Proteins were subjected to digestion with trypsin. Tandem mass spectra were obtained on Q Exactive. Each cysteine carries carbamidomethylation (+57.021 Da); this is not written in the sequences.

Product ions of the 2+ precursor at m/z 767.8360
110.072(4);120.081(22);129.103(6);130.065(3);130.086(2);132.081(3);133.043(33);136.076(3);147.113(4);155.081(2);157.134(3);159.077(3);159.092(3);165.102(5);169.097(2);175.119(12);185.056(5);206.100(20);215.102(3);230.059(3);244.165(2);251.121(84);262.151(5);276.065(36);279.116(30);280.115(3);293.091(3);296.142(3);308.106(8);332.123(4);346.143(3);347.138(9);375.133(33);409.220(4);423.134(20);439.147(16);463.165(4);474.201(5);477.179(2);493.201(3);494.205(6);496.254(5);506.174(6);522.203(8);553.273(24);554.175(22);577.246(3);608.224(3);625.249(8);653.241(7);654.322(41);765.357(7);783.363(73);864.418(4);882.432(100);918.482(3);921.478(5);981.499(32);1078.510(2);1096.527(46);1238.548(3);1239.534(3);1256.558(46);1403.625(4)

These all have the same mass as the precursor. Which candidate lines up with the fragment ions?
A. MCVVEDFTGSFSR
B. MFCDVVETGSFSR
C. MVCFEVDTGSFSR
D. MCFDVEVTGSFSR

B = MFCDVVETGSFSR. Matched b and y ions stand at 7 for A, 16 for B, 7 for C and 13 for D.

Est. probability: 0.99
Assignments: imm. F = 120.081, imm. C(cam) = 133.043, internal TG = 159.077, y1 = 175.119, internal DV = 215.102, a2 = 251.121, y2 = 262.151, internal CD = 276.065, b2 = 279.116, internal FC = 308.106, internal CDV = 375.133, y3 = 409.220, internal FCD = 423.134, b3 = 439.147, internal CDVV = 474.201, y4 = 496.254, internal FCDV = 522.203, y5 = 553.273, b4 = 554.175, a5 = 625.249, b5 = 653.241, y6 = 654.322, y7-H2O = 765.357, y7 = 783.363, y8-H2O = 864.418, y8 = 882.432, y9 = 981.499, y10-H2O = 1078.510, y10 = 1096.527, y11-H2O = 1238.548, y11-NH3 = 1239.534, y11 = 1256.558, y12 = 1403.625